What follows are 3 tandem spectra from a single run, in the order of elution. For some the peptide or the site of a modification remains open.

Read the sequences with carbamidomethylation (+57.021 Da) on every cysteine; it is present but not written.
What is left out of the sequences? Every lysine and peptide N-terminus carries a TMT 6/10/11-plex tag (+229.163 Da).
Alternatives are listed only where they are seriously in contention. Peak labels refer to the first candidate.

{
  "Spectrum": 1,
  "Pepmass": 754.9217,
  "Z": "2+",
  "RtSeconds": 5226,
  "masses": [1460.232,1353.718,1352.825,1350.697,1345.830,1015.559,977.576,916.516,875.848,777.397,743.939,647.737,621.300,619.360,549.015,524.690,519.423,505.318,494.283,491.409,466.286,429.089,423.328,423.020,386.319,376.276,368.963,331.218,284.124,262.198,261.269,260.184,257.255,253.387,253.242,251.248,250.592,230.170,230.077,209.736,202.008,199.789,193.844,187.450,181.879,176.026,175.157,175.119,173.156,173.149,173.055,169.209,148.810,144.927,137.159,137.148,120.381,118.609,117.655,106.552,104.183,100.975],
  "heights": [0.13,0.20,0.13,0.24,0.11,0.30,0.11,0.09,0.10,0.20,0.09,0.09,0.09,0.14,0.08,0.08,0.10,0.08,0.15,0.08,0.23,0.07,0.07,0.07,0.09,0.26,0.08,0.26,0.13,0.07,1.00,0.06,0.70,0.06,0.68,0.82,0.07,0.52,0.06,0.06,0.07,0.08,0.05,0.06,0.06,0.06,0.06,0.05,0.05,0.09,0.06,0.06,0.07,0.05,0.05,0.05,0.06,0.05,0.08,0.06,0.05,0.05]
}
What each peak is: 376.276 [y1 +K] | 505.318 [y2 +E] | 619.360 [y3 +N] | 1015.559 [y7] | 331.218 [b1 +T] | 494.283 [b2 +Y] | 777.397 [b5 +PGE] | 466.286 [a2] | 230.170 [cleaved tag]
Candidate: TYPGEINEK
Conf.: 0.80
Competing matches: none

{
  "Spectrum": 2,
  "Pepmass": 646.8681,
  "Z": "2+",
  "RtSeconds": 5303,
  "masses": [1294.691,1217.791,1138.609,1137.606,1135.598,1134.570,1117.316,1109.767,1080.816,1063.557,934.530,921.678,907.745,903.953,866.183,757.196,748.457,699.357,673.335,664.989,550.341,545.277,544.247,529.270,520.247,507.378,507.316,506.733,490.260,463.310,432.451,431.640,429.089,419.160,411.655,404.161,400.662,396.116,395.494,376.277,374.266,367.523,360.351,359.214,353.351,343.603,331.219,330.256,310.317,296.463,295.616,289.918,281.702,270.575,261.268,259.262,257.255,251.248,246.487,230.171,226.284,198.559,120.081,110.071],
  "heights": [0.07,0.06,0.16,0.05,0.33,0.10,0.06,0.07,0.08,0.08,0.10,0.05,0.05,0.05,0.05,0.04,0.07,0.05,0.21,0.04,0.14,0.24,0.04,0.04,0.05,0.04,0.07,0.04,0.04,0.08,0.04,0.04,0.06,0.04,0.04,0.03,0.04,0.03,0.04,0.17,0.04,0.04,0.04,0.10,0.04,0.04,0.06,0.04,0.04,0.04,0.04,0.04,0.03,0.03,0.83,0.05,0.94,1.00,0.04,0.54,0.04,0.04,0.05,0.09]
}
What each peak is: 376.277 [y1 +K] | 507.316 [y2 +M] | 748.457 [y4 +QL] | 934.530 [y6 +AD] | 359.214 [b1 +E] | 545.277 [b3 +AD] | 673.335 [b4 +Q] | 331.219 [a1] | 230.171 [cleaved tag]
Candidate: EADQLMK
Conf.: 0.45
Competing matches: none

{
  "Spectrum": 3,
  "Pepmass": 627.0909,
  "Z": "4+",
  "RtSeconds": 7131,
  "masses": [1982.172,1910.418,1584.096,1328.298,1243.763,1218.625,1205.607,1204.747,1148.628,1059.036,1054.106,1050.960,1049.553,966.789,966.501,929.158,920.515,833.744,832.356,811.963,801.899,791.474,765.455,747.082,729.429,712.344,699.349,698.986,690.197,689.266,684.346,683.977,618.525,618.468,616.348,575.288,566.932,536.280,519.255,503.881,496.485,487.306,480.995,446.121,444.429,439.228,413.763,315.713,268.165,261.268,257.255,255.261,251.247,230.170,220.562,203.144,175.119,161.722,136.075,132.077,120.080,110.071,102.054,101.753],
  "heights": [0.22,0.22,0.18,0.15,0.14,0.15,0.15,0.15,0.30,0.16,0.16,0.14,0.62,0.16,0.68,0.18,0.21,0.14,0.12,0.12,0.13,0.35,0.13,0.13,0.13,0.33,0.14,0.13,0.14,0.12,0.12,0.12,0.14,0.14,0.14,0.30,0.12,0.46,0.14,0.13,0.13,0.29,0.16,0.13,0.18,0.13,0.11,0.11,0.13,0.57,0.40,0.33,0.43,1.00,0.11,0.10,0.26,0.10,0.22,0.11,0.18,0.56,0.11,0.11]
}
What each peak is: 175.119 [y1 +R] | 439.228 [y3 +YT] | 536.280 [y4 +P] | 699.349 [y5 +Y] | 966.501 [y8 +PGL] | 575.288 [b3 +DTE] | 712.344 [b4 +H] | 519.255 [y4-NH3] | 684.346 [a4] | 268.165 [internal-LPG] | 616.348 [internal-EKE] | 729.429 [internal-EKEL] | 102.054 [Imm-E] | 110.071 [Imm-H] | 136.075 [Imm-Y] | 230.170 [cleaved tag]
Candidate: DTEHVEKELPGLYPYTR
Conf.: 0.90
Competing matches: none
Formula: C108[13C]8H179N25[15N]2O34
Mass error: +1.1 ppm
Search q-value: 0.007

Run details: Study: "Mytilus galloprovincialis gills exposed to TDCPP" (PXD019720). The origin of the sample is Mytilus galloprovincialis. Recorded for this sample: run type: fraction series; material: gills; mixed conditions: control, solvent control (acetone) and TDCPP 10 µg/L at 7 and 28 days; extract: high pH reversed-phase peptide fraction; fraction: fraction 3. Digest: trypsin. Instrument of acquisition: LTQ Orbitrap Elite.